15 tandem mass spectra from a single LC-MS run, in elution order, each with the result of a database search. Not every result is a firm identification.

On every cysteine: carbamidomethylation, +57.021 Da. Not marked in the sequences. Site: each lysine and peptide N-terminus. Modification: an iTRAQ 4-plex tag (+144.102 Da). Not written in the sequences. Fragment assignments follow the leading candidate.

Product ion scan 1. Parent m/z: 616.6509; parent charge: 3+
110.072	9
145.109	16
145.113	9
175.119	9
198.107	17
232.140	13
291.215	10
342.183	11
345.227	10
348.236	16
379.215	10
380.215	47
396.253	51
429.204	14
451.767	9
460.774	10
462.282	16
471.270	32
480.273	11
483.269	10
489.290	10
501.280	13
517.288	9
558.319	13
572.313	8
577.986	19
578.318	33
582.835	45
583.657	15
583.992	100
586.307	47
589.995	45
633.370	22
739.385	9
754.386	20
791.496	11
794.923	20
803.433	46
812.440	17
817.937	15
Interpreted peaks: tag ion (145.109) | y1 (291.215) | b5-H3PO4 2+ (342.183) | y2 (348.236) | y5 2+ (396.253) | y6-H2O 2+ (451.767) | y6 2+ (460.774) | y3 (462.282) | a3 (489.290) | b3 (517.288) | y8 2+ (582.835) | precursor-H3PO4 3+ (583.992) | b4-H3PO4 (586.307) | y5 (791.496)
First choice: RSES(ph)PFEGKNGK [98%]

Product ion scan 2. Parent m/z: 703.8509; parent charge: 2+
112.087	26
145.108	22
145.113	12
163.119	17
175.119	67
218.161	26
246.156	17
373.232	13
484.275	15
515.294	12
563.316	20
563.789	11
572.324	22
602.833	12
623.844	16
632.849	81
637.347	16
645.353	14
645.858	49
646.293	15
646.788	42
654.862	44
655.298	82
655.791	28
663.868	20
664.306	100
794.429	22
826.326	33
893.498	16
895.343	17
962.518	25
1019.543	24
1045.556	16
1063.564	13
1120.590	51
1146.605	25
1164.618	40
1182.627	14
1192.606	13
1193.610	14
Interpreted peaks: imm(R-NH3) (112.087) | tag ion (145.108) | y1 (175.119) | a1 (218.161) | b1 (246.156) | b4-H3PO4 (515.294) | precursor-H3PO4 2+ (654.862) | y5 (794.429) | y6 (893.498) | y7-H3PO4 (962.518) | y8-H3PO4 (1063.564)
First choice: TTS(ph)VSKMER [90%]; or TT(ph)SVSKMER [5%]

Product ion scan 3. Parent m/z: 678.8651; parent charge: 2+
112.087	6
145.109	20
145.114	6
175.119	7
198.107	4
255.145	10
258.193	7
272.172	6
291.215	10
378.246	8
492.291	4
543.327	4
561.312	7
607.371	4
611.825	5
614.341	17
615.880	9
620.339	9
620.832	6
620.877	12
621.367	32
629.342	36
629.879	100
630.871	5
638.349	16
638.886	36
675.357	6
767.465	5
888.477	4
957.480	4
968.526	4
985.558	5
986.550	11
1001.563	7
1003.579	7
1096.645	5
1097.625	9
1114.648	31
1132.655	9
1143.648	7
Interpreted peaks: imm(R-NH3) (112.087) | tag ion (145.109) | b1 (258.193) | y1 (291.215) | y2 (378.246) | y3 (492.291) | y4-H3PO4 (561.312) | precursor-H3PO4 2+ (629.879) | y5-H3PO4 (675.357) | b6-H3PO4 (767.465) | y7-H3PO4 (888.477) | b8-H3PO4 (968.526) | y8-H3PO4 (1001.563)
First choice: LLGRNS(ph)NSK [99%]

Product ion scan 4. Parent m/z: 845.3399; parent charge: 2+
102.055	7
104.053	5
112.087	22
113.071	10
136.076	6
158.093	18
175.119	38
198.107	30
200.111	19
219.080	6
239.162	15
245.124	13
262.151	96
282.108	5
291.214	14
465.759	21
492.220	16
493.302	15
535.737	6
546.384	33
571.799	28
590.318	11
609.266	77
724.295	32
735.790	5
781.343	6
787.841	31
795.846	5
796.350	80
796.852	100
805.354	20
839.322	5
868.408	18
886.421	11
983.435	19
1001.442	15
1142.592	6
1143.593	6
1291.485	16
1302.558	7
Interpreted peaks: imm(E) (102.055) | imm(M) (104.053) | imm(R-NH3) (112.087) | imm(Y) (136.076) | y1-NH3 (158.093) | y1 (175.119) | int(SM) (219.080) | y2-NH3 (245.124) | y2 (262.151) | b7-H3PO4 2+ (492.220) | a3 (493.302) | b8-H3PO4 2+ (535.737) | b4-H3PO4 (590.318) | y5 (609.266) | y6 (724.295) | precursor-H3PO4 2+ (796.350) | precursor-H3PO4 2+ iso1 (796.852) | y7 (839.322) | b6-H3PO4 (868.408) | b7-H3PO4 (983.435) | y11-H3PO4 (1291.485)
First choice: RGYS(ph)YDDSMESR [99%]

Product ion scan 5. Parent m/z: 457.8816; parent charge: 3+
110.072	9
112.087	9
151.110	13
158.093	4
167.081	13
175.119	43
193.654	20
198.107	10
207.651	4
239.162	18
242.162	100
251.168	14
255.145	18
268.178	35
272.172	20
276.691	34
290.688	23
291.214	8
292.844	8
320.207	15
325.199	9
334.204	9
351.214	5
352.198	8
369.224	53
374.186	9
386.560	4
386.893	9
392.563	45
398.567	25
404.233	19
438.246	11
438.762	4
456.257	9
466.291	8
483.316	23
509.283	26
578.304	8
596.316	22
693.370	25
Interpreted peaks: imm(R-NH3) (112.087) | b1 2+ (151.110) | y1-NH3 (158.093) | y1 (175.119) | b2 2+ (207.651) | b3-H3PO4 2+ (242.162) | y2-NH3 (255.145) | y2 (272.172) | b4-H3PO4 2+ (290.688) | b5-H3PO4 2+ (334.204) | y3-H2O (351.214) | y3-NH3 (352.198) | y3 (369.224) | b5-H2O 2+ (374.186) | y4-H3PO4 (438.246) | b3-H3PO4 (483.316) | y5-H3PO4 (509.283) | y6-H3PO4 (596.316) | y7-H3PO4 (693.370)
First choice: RLS(ph)PSAS(ph)PPR [70%]; or RLS(ph)PS(ph)ASPPR [25%]

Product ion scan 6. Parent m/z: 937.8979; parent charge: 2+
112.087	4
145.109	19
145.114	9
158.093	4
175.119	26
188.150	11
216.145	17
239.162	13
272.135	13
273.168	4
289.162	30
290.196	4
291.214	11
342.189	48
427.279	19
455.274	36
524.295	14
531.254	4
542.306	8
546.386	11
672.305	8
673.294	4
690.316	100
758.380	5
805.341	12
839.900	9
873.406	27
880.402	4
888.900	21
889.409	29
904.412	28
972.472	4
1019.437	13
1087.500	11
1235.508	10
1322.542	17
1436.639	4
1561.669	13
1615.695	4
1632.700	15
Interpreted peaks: imm(R-NH3) (112.087) | tag ion (145.109) | y1-NH3 (158.093) | y1 (175.119) | a1 (188.150) | b1 (216.145) | y2-NH3 (272.135) | b2 (273.168) | y2 (289.162) | b3-H3PO4 (342.189) | b4-H3PO4 (455.274) | b5-H3PO4 (542.306) | y6-H2O (672.305) | y6-NH3 (673.294) | y6 (690.316) | b7-H3PO4 (758.380) | y7 (805.341) | b8-H3PO4 (873.406) | precursor-H3PO4 2+ (888.900) | precursor-H3PO4 2+ iso1 (889.409) | y8 (904.412) | b9-H3PO4 (972.472) | y9 (1019.437) | b10-H3PO4 (1087.500) | y11 (1235.508) | y12 (1322.542) | y15-H3PO4 (1561.669)
First choice: AGS(ph)LSSEDVDGSQENR [99%]

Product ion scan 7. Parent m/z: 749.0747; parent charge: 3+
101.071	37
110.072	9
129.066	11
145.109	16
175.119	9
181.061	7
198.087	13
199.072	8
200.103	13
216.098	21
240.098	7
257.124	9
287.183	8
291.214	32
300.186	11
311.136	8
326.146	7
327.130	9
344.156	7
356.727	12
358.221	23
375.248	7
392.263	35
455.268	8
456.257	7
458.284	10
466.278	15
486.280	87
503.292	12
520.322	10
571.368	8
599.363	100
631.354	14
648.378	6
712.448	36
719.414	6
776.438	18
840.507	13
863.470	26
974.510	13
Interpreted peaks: imm(Q) (101.071) | int(GA) (129.066) | tag ion (145.109) | int(QS-H2O) (198.087) | int(AQ) (200.103) | int(QS) (216.098) | int(QQ) (257.124) | b2 (287.183) | y1 (291.214) | int(QSQ-H2O) (326.146) | int(QSQ) (344.156) | b3 (358.221) | y2 (392.263) | a4 (458.284) | b4 (486.280) | y3-NH3 (503.292) | y3 (520.322) | a5 (571.368) | b5 (599.363) | y4-NH3 (631.354) | y4 (648.378) | b6 (712.448) | y5 (719.414) | y6 (776.438) | b7 (840.507) | y7 (863.470) | y8-NH3 (974.510)
First choice: AAAQLLQSQAQQSGAQQTK [99%]

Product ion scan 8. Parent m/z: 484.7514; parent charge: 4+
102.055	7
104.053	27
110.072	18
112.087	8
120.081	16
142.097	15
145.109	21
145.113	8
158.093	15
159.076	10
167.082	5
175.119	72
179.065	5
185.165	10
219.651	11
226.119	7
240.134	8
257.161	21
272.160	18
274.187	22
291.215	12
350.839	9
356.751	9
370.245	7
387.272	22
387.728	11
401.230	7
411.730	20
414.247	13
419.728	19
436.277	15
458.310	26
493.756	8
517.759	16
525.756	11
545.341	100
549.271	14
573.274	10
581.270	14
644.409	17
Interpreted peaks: imm(M) (104.053) | imm(H) (110.072) | imm(R-NH3) (112.087) | tag ion (145.109) | y1-NH3 (158.093) | int(SA) (159.076) | y1 (175.119) | int(PQ) (226.119) | y2-NH3 (257.161) | int(SAI) (272.160) | y2 (274.187) | y3-NH3 (370.245) | y3 (387.272) | b6-H3PO4 2+ (419.728) | y4 (458.310) | y5 (545.341) | b8 2+ (581.270) | y6 (644.409)
First choice: HAIM(ox)RS(ph)PQMVSAIVR [50%]; or HAIMRS(ph)PQM(ox)VSAIVR [50%]

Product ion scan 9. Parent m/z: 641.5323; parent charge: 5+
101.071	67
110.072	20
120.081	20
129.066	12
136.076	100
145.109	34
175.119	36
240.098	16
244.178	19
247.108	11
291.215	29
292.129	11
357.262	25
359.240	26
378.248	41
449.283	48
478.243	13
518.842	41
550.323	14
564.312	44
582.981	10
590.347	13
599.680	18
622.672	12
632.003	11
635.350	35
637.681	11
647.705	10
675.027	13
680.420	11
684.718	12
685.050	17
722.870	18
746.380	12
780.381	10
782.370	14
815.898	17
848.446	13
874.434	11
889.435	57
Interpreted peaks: imm(Q) (101.071) | imm(H) (110.072) | imm(F) (120.081) | imm(Y) (136.076) | tag ion (145.109) | b1 (244.178) | y1 (291.215) | int(QY) (292.129) | b2 (357.262) | y2 (378.248) | y3 (449.283) | b8-H3PO4 2+ (518.842) | y4 (564.312) | b14 3+ (582.981) | b15 3+ (632.003) | y5 (635.350) | y6-NH3 (746.380) | y7-NH3 (874.434)
First choice: VIPALGKS(ph)PPHHSGFQQYQQADASK [85%]

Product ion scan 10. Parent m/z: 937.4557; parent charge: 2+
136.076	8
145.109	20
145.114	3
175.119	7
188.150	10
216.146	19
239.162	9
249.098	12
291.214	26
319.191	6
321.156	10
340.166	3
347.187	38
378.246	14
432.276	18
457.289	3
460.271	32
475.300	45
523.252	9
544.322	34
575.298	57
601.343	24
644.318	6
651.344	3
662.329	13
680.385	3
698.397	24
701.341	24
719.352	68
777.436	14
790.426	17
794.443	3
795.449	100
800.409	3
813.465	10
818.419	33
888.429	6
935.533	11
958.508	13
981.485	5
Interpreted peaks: imm(Y) (136.076) | tag ion (145.109) | a1 (188.150) | b1 (216.146) | y1 (291.214) | a2 (319.191) | b2 (347.187) | y2 (378.246) | a3 (432.276) | y3-H2O (457.289) | b3 (460.271) | y3 (475.300) | y4-H3PO4 (544.322) | b4 (575.298) | y5-H3PO4 (601.343) | b5-H2O (644.318) | b5 (662.329) | y6-H3PO4 (698.397) | b6-H2O (701.341) | b6 (719.352) | a7 (790.426) | y7-H3PO4 (795.449) | b7-H2O (800.409) | b7 (818.419) | y8-H3PO4 (958.508) | b8 (981.485)
First choice: AMLDSGVYPPGS(ph)PSK [99%]

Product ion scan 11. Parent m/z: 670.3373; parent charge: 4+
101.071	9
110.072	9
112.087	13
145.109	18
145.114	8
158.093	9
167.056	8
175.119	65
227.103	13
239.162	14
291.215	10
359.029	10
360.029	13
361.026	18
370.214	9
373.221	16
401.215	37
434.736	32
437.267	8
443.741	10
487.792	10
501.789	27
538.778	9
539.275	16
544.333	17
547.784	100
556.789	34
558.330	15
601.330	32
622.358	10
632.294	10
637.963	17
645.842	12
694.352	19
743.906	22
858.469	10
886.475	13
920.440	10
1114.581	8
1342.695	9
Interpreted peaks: imm(Q) (101.071) | imm(R-NH3) (112.087) | tag ion (145.109) | y1-NH3 (158.093) | y1 (175.119) | int(PE) (227.103) | y6-H3PO4 2+ (370.214) | b2 (373.221) | y3 (401.215) | y7-H3PO4 2+ (434.736) | b5 2+ (437.267) | b6 2+ (501.789) | y9-H3PO4 2+ (547.784) | b7 2+ (558.330) | b4 (601.330) | b8 2+ (622.358) | precursor-H3PO4 4+ (645.842) | b10 2+ (743.906)
First choice: IDLDKELQQDPEERLS(ph)PER [99%]

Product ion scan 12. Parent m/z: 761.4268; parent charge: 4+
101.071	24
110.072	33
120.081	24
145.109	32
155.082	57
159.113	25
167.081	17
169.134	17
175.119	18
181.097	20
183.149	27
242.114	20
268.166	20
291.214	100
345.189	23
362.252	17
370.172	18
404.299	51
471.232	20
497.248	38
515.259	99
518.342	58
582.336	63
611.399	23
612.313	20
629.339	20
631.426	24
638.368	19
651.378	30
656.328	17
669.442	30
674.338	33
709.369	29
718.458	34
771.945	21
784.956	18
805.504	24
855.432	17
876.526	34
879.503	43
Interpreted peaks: imm(Q) (101.071) | tag ion (145.109) | int(PGS) (242.114) | int(PVA) (268.166) | y1 (291.214) | b2 (345.189) | int(PGSQ) (370.172) | y2 (404.299) | b4-H3PO4 (515.259) | y3 (518.342) | int(PVAAK) (611.399) | b5-H3PO4 (612.313) | y4 (631.426) | b11 2+ (709.369) | y5 (718.458) | y7 (876.526)
First choice: AETS(ph)PPPVAAKPVALPGSQGTSLNLK [80%]; or AET(ph)SPPPVAAKPVALPGSQGTSLNLK [10%]

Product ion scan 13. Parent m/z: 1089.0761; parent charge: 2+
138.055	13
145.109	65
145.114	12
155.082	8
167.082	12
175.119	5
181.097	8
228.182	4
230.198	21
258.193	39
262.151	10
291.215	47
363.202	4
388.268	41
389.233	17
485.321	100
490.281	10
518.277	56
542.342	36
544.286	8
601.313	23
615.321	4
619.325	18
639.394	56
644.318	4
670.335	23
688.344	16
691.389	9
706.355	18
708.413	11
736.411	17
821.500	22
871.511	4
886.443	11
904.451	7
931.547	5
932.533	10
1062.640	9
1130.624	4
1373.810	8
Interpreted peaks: tag ion (145.109) | int(PG) (155.082) | a1 (230.198) | b1 (258.193) | y1 (291.215) | y2 (388.268) | b2 (389.233) | y3 (485.321) | a3 (490.281) | b3 (518.277) | y4 (542.342) | b4-H2O (601.313) | b4 (619.325) | y5 (639.394) | b5-H2O (688.344) | b5 (706.355) | y6-H3PO4 (708.413) | y12 2+ (736.411) | y7-H3PO4 (821.500) | b7-H2O (886.443) | b7 (904.451) | y9-H3PO4 (1062.640) | b9 (1130.624)
First choice: IMETSPTLLQIS(ph)PGPPK [99%]

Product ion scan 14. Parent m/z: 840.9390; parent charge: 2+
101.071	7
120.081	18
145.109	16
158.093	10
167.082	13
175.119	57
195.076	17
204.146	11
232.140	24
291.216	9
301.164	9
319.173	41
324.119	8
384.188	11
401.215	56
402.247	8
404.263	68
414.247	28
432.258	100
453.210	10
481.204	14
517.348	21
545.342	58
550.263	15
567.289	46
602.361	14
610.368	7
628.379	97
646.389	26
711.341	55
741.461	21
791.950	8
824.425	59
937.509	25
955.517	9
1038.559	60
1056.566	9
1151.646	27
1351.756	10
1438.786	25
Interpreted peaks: tag ion (145.109) | y1-NH3 (158.093) | y1 (175.119) | a1 (204.146) | b1 (232.140) | b2-H2O (301.164) | b2 (319.173) | y3-NH3 (384.188) | y3 (401.215) | a3 (404.263) | b3-H2O (414.247) | b3 (432.258) | a4 (517.348) | b4 (545.342) | y5-H3PO4 (567.289) | b5-H2O (628.379) | b5 (646.389) | y7-H3PO4 (711.341) | b6-H2O (741.461) | precursor-H3PO4 2+ (791.950) | y8-H3PO4 (824.425) | y9-H3PO4 (937.509) | y10-H3PO4 (1038.559) | y11-H3PO4 (1151.646) | y13-H3PO4 (1351.756)
First choice: SSLLTILGSPS(ph)PER [85%]; or SSLLTILGS(ph)PSPER [10%]

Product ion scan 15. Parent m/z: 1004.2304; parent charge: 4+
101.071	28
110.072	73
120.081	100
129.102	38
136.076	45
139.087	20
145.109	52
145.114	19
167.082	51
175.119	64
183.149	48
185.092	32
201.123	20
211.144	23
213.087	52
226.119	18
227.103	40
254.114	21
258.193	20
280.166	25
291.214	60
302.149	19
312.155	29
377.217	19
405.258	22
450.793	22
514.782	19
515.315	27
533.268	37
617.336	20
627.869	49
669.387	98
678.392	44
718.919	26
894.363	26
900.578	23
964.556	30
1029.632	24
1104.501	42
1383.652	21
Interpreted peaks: imm(Q) (101.071) | imm(F) (120.081) | tag ion (145.109) | int(PS-H2O) (167.082) | y1 (175.119) | int(PL-CO) (183.149) | int(PS) (185.092) | int(TV) (201.123) | int(PL) (211.144) | int(PD) (213.087) | int(PQ) (226.119) | int(EP) (227.103) | b1 (258.193) | int(VPD) (312.155) | b6 2+ (450.793) | b7 2+ (515.315) | y4 (533.268) | b9 2+ (627.869) | b10-H2O 2+ (669.387) | b10 2+ (678.392) | b11-H2O 2+ (718.919) | y7 (894.363) | b6 (900.578) | y9 (1104.501) | y12-H3PO4 (1383.652)
First choice: LAALKDEPQTVPDVPSFGDS(ph)PPLS(ph)PIDMDTQER [50%]; or LAALKDEPQT(ph)VPDVPSFGDSPPLS(ph)PIDMDTQER [20%]; or LAALKDEPQTVPDVPS(ph)FGDSPPLS(ph)PIDMDTQER [15%]

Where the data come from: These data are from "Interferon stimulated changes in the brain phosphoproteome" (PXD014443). Organism: Mus musculus. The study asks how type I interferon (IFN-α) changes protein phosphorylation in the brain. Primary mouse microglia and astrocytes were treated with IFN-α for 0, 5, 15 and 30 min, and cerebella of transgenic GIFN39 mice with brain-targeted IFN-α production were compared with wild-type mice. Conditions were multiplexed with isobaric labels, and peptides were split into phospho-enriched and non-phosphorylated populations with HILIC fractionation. Conditions of this sample: material: primary astrocytes; extract: singly phosphorylated peptides; fraction: 2. Proteolytic enzyme: trypsin. Instrument used: Q Exactive.